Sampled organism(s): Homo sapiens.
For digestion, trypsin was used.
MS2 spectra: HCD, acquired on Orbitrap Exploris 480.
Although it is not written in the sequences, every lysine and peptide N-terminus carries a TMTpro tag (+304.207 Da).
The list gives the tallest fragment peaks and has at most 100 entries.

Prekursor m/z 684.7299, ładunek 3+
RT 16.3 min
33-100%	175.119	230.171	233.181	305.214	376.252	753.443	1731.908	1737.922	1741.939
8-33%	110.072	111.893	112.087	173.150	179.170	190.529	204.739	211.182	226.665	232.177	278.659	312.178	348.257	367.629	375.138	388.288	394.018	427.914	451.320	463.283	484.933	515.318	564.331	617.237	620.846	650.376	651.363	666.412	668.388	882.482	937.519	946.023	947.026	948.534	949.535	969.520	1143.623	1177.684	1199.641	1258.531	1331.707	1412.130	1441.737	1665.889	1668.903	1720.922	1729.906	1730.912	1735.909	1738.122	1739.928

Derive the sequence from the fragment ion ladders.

The 3+ precursor ion, m/z 684.7299, has neutral mass 2051.168 Da.

y ions read from the C-terminal end; the starting point is water plus a proton (19.018):
y1 451.320: +432.302 = K(+304.21)
y3 666.412: +215.092 = tentatively N + T, or Q + S, order unknown
y4 753.443: +87.031 = S
y5 882.482: +129.039 = E
y6 969.520: +87.038 = S
MH+ - last y ion: 1082.66 = an unread stretch

b ladder (N-terminus first), start = proton (1.007):
b1 376.252: +375.245 = A with the terminal +304.21
b2 463.283: +87.031 = S
b3 564.331: +101.048 = T
b4 651.363: +87.032 = S

The complement of y 969.520 lies 432.30 from b 651.363: K(+304.21)

Partial sequence: ASTSKSES[gap 215.092]K.

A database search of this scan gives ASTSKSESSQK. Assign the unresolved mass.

215.092 = SQ (calculated 215.091)
Calculated mass 2051.168 Da; observed 2051.168 Da.

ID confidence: 0.99
Fragment assignments: 305.214 -> cleaved tag | 348.257 -> a1 | 376.252 -> b1 | 451.320 -> y1 | 463.283 -> b2 | 564.331 -> b3 | 650.376 -> b7²⁺ | 651.363 -> b4 | 666.412 -> y3 | 753.443 -> y4 | 882.482 -> y5 | 969.520 -> y6